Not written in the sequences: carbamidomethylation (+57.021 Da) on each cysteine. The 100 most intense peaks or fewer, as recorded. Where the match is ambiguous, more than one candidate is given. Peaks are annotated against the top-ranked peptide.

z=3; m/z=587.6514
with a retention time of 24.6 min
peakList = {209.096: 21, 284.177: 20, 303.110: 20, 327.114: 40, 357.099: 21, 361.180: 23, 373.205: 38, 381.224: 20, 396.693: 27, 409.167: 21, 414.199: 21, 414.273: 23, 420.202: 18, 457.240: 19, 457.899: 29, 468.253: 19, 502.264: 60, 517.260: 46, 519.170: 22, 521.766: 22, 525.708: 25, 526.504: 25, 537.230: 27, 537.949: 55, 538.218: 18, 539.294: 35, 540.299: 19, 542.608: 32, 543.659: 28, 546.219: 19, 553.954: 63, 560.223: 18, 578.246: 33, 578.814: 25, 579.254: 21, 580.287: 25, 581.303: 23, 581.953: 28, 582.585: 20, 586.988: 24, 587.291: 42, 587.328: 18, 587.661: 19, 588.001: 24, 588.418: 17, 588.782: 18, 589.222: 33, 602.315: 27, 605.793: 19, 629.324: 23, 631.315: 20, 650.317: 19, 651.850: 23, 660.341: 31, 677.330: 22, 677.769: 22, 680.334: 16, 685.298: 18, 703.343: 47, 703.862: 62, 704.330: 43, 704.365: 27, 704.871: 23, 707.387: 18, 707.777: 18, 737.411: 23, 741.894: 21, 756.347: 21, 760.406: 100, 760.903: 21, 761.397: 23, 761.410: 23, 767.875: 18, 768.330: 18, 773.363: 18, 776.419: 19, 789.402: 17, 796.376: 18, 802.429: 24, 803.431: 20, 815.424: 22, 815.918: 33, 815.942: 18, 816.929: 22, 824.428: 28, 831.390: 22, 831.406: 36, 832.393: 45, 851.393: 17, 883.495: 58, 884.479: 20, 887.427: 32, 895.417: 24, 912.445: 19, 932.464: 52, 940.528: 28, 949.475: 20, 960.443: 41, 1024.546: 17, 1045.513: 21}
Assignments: 284.177 [y2] | 381.224 [y3] | 468.253 [y4] | 940.528 [y8] | 539.294 [y9^2+] | 660.341 [y11^2+] | 703.862 [y12^2+] | 760.406 [y13^2+] | 824.428 [y14^2+] | 815.424 [y14-H2O^2+] | 815.918 [y14-NH3^2+] | 704.365 [y12^2+ 13C] | 704.871 [y12^2+ 13C2] | 760.903 [y13^2+ 13C] | 761.410 [y13^2+ 13C2]
Ranking:
1. IQLSQNHPVYISPHK [firm, 99%]
Modifications: none | Backbone bonds with an ion: 9 of 14 | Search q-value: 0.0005 | Taxon: Homo sapiens | Measured neutral mass: 1759.932 Da

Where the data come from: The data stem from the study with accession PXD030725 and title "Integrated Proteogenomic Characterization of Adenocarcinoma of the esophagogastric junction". The sample comes from Homo sapiens. Experimental condition: material: esophagogastric junction tissue. Proteolysis was carried out with trypsin. MS instrument: autoflex.